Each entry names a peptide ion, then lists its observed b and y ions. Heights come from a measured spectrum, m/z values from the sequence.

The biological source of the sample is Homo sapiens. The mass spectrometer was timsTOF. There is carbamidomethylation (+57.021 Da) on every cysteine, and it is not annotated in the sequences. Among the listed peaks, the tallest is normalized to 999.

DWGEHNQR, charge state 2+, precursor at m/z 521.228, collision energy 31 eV
• 302.114;234 [b2]
• 359.135;281 [b3]
• 417.220;307 [y3]
• 554.279;224 [y4]
• 625.237;321 [b5]
• 683.322;40 [y5]
• 740.343;999 [y6]

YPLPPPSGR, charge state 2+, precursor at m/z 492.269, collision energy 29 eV
• 319.172;999 [y3]
• 374.207;290 [b3]
• 416.225;252 [y4]
• 513.278;236 [y5]
• 568.313;430 [b5]
• 610.331;591 [y6]
• 723.415;376 [y7]
• 820.468;226 [y8]

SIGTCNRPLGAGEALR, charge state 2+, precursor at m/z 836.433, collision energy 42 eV
• 359.240;999 [y3]
• 633.266;641 [b6]
• 786.447;603 [y8]
• 883.500;207 [y9]
• 999.504;283 [b9]
• 1313.627;547 [b13]

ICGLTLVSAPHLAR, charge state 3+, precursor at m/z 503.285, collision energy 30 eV
• 274.122;530 [b2]
• 331.143;858 [b3]
• 332.698;329 [y6^2]
• 359.240;188 [y3]
• 376.214;375 [y7^2]
• 425.748;764 [y8^2]
• 444.228;623 [b4]
• 496.299;268 [y4]
• 532.814;704 [y10^2]
• 545.275;463 [b5]
• 593.352;764 [y5]
• 617.867;329 [y12^2]
• 658.359;570 [b6]
• 664.389;758 [y6]
• 697.882;523 [y13^2]
• 751.421;872 [y7]
• 850.489;999 [y8]
• 963.573;382 [y9]
• 1064.621;255 [y10]
• 1177.705;221 [y11]

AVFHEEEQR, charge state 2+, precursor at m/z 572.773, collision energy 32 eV
• 303.178;242 [y2]
• 432.220;276 [y3]
• 455.240;148 [b4]
• 561.263;571 [y4]
• 584.283;150 [b5]
• 690.305;999 [y5]
• 713.325;307 [b6]
• 827.364;610 [y6]
• 842.368;464 [b7]
• 974.433;336 [y7]
• 1073.501;63 [y8]

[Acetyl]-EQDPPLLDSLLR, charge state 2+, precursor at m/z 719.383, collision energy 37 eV
• 512.199;229 [b4]
• 609.251;467 [b5]
• 716.430;282 [y6]
• 722.336;497 [b6]
• 829.514;242 [y7]
• 926.567;999 [y8]

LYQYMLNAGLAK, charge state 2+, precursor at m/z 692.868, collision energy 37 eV
• 277.155;559 [b2]
• 388.255;572 [y4]
• 405.213;638 [b3]
• 459.293;434 [y5]
• 568.277;342 [b4]
• 573.336;434 [y6]
• 686.420;993 [y7]
• 817.460;999 [y8]
• 980.523;421 [y9]
• 1108.582;644 [y10]
• 1271.645;296 [y11]

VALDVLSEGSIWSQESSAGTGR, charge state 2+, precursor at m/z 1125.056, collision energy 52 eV
• 232.140;701 [y2]
• 390.210;404 [y4]
• 399.224;297 [b4]
• 461.247;904 [y5]
• 498.292;690 [b5]
• 548.279;738 [y6]
• 611.376;297 [b6]
• 635.311;999 [y7]
• 698.408;892 [b7]
• 764.353;606 [y8]
• 827.451;119 [b8]
• 892.412;761 [y9]
• 979.444;535 [y10]
• 1084.589;380 [b11]
• 1165.523;547 [y11]
• 1551.703;309 [y15]